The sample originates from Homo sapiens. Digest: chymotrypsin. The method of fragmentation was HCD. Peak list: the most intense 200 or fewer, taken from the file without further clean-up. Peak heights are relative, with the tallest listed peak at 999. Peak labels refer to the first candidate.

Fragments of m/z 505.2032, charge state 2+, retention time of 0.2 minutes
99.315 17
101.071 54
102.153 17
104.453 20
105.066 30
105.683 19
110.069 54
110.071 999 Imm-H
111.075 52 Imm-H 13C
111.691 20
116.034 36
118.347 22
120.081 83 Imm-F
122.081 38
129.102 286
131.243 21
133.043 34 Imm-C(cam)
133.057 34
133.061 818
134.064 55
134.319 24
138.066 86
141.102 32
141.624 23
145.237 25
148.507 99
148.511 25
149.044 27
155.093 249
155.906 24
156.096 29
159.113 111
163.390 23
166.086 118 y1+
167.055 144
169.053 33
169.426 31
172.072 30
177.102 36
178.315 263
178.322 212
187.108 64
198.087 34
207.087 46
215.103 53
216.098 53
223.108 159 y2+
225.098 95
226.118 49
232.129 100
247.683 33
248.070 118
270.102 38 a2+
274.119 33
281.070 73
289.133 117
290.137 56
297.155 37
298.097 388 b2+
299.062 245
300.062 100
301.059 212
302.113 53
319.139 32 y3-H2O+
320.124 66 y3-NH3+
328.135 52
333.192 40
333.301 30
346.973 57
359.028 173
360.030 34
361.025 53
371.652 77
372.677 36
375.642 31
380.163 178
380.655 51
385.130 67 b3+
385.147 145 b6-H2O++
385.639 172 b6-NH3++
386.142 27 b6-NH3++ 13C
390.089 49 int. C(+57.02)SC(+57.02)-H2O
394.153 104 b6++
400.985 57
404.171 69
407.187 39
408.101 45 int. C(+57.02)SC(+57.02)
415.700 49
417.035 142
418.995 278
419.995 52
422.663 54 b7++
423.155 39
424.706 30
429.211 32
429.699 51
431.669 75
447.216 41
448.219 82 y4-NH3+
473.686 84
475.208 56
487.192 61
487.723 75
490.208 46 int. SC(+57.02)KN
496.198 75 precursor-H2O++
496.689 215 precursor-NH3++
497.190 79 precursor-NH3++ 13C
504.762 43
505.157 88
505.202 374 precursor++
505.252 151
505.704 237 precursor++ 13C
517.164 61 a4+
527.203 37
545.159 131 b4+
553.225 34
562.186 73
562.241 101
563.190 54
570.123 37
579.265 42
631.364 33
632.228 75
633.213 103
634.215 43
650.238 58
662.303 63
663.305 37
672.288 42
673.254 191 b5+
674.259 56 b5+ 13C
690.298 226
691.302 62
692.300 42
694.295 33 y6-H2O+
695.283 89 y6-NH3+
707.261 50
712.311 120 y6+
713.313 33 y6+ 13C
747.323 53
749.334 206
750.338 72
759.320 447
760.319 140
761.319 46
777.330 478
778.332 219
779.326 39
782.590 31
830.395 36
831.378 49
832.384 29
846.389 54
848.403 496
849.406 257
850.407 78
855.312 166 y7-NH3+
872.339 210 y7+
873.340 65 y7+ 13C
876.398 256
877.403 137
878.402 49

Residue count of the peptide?
Residue count: 8.

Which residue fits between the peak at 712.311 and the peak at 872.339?
The two peaks differ by 160.028; this matches cysteine (C) with carbamidomethylation, residue mass 160.031.

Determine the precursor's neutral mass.
Taking the proton mass 1.00728 off the m/z and then multiplying by 2 gives 1008.392 Da.

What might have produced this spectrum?
HC(+57.02)SC(+57.02)KNGF 99%

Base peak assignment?
What appears at m/z 110.071 is Imm-H, namely the immonium ion of histidine.

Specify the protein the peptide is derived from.
Vitamin K-dependent protein S (PROS1, P07225), residues 183 to 190.

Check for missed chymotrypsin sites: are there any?
None present.

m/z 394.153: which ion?
At m/z 394.153 the ion is b6++, which denotes the first 6 residues (HCSCKN), charge 2+.